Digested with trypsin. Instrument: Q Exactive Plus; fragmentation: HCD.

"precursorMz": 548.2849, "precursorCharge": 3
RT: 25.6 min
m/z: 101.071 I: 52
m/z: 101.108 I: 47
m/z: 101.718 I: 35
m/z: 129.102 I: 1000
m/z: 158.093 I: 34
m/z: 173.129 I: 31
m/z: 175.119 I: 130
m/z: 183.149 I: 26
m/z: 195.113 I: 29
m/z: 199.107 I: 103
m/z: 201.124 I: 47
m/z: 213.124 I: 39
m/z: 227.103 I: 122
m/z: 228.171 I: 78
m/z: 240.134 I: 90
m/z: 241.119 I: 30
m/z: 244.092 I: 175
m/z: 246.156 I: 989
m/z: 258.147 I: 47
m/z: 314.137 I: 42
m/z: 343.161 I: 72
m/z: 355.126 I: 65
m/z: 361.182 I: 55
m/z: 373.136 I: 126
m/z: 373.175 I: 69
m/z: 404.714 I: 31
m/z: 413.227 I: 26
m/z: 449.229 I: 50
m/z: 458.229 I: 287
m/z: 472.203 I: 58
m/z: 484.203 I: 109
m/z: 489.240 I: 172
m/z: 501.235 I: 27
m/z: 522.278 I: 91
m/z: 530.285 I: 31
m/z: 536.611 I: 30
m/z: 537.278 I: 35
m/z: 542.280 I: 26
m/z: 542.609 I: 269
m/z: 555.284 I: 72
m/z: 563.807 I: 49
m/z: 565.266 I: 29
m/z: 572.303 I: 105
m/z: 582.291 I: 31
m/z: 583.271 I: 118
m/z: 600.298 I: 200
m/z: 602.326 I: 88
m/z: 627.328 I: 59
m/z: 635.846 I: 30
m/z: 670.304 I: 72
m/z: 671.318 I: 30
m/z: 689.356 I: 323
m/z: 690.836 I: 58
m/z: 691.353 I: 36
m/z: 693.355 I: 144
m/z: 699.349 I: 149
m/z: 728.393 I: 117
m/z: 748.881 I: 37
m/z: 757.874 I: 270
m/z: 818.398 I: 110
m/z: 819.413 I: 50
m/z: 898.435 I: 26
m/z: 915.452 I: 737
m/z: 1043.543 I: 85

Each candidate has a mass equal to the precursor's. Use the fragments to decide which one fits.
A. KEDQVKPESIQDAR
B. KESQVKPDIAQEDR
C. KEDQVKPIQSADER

Answer: A, KEDQVKPESIQDAR.

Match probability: 0.99
Identified fragments:
101.071  Q immonium
101.108  a1
158.093  y1-NH3
173.129  int SI-CO
175.119  y1
199.107  int PE-CO
201.124  int SI
227.103  int PE
228.171  int VK
240.134  b2-H2O
241.119  b2-NH3
244.092  int DQ
246.156  y2
258.147  b2
314.137  int PES
343.161  int DQV
355.126  int EDQ-H2O
361.182  y3
373.136  int EDQ
373.175  b3
404.714  b7-NH3^2
413.227  b7^2
449.229  y8-H2O^2
458.229  y8^2
472.203  int EDQV
484.203  b4-NH3
489.240  y4
501.235  b4
522.278  y9^2
542.280  prec-H2O^3
542.609  prec-NH3^3
572.303  a5
582.291  b5-H2O
583.271  b5-NH3
600.298  b5
602.326  y5
627.328  y11-NH3^2
635.846  y11^2
670.304  int PESIQD
689.356  y6
690.836  b12-NH3^2
693.355  y12^2
699.349  b12^2
728.393  b6
757.874  y13^2
818.398  y7
898.435  y8-NH3
915.452  y8
1043.543  y9